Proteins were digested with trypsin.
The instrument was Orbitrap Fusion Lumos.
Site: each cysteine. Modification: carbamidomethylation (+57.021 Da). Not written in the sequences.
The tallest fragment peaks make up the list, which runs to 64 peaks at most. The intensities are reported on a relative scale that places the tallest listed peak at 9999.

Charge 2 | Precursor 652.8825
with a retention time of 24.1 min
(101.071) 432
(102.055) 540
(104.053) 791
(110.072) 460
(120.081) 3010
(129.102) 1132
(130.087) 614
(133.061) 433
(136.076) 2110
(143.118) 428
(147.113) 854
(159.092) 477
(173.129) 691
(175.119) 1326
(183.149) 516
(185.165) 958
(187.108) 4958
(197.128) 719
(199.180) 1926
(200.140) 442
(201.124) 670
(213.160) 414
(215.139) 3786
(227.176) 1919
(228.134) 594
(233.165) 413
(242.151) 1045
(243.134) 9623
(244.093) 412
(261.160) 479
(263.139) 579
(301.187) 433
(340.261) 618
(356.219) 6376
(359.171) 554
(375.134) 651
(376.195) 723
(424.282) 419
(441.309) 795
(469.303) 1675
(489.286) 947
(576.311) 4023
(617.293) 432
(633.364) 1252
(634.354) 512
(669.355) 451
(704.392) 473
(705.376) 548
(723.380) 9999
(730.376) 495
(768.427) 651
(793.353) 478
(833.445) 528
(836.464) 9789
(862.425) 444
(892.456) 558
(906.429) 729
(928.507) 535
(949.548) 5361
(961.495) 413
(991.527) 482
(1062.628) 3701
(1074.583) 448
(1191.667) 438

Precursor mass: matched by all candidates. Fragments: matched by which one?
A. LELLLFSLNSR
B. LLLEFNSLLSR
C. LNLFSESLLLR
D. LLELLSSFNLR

It is A, LELLLFSLNSR. In terms of matched b and y ions, the counts are 11 for A, 6 for B, 3 for C and 8 for D.

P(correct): 99%
Peak identities:
  102.055 imm E
  120.081 imm F
  173.129 internal SL-CO
  175.119 y1
  199.180 internal LL-CO
  200.140 internal LN-CO
  201.124 internal SL
  215.139 a2
  227.176 internal LL
  228.134 internal LN
  233.165 internal LF-CO
  243.134 b2
  261.160 internal LF
  340.261 internal LLL
  356.219 b3
  359.171 y3-NH3
  376.195 y3
  441.309 a4
  469.303 b4
  576.311 y5
  705.376 y6-H2O
  723.380 y6
  836.464 y7
  949.548 y8
  1062.628 y9
  1191.667 y10